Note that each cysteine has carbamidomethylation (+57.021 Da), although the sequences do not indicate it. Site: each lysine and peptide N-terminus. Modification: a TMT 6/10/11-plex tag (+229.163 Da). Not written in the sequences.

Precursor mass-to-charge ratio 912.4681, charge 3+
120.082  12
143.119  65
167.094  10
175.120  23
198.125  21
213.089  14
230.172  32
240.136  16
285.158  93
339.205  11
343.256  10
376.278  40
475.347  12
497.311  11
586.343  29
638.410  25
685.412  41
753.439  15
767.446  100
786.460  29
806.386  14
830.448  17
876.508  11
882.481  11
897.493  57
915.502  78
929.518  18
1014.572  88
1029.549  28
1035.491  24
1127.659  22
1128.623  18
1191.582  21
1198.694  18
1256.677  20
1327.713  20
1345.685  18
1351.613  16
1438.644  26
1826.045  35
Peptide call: EAGVVTEVIAVSCGVTQCQETLR
Match probability: 99%
Close rivals: n/a
Molecular formula: C111[13C]4H196N31[15N]O40S2 | Calculated monoisotopic mass: 2734.3833 Da | Intensity explained: 44% | Bonds covered: 13 of 22 | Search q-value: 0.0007 | From protein: Electron transfer flavoprotein subunit beta (fixA, Q0KDG0) | Precursor neutral mass: 2734.382 Da
Explained peaks: 175.120 -> y1, 230.172 -> cleaved tag, 586.343 -> b4, 685.412 -> b5, 786.460 -> b6, 806.386 -> y6, 897.493 -> b7-18, 915.502 -> b7, 1014.572 -> b8, 1035.491 -> y8, 1127.659 -> b9, 1191.582 -> y10, 1198.694 -> b10, 1351.613 -> y11, 1438.644 -> y12

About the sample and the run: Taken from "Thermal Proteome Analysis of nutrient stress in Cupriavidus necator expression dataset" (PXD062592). Organism(s): Cupriavidus necator H16. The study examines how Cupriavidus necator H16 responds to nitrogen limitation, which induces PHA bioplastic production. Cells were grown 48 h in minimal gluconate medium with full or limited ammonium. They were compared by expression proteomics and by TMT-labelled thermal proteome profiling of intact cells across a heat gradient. Recorded for this sample: strain: H16; material: cells. Proteolytic enzyme: trypsin. Source instrument: Q Exactive. Processing: isotope clusters collapsed and converted to charge 1; other peaks left as measured.